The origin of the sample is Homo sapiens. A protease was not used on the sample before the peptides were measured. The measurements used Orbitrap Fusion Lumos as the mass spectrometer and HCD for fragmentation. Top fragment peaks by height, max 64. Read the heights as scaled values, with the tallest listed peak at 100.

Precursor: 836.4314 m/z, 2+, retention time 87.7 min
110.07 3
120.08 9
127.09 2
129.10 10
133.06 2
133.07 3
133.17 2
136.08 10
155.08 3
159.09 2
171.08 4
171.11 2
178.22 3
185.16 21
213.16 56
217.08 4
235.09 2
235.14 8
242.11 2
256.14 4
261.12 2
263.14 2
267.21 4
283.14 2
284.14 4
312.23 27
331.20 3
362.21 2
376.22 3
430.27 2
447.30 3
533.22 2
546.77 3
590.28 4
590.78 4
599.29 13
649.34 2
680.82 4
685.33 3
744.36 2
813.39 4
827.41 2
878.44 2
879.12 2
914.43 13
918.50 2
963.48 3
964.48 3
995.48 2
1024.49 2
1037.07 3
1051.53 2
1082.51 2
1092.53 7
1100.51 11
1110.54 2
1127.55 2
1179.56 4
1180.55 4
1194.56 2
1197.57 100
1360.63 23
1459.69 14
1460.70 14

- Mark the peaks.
  1197.57 -> y9 | 213.16 -> b2 | 312.23 -> b3 | 1360.63 -> y10 | 185.16 -> a2 | 1460.70 -> y11 isotope | 1459.69 -> y11 | 599.29 -> y9^2 | 914.43 -> y7 | 1100.51 -> y8 | 136.08 -> Y immonium | 120.08 -> F immonium | 235.14 -> internal-VY-28 | 680.82 -> y10^2 | 1180.55 -> y9-17 | 813.39 -> y6 | 1179.56 -> y9-18 | 284.14 -> internal-PW | 590.78 -> y9-18^2 isotope | 590.28 -> y9-18^2 | 217.08 -> y2-18 | 256.14 -> internal-PW-28 | 685.33 -> y5 | 261.12 -> internal-YP | 263.14 -> internal-VY | 235.09 -> y2 | 159.09 -> W immonium | 1082.51 -> y8-18 | 362.21 -> internal-VVY

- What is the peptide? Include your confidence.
  LVVYPWTQRFFES [very high]

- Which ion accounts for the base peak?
  m/z: 1197.57 | Ion: y9 | Description: the last 9 residues (PWTQRFFES), charge 1+

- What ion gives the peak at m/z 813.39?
  m/z 813.39 = y6; the last 6 residues (QRFFES), charge 1+.

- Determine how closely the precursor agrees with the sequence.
  Theoretical m/z 836.4301; mass error +1.5 ppm.

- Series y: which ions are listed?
  y2, y5, y6, y7, y8, y9, y10 and y11.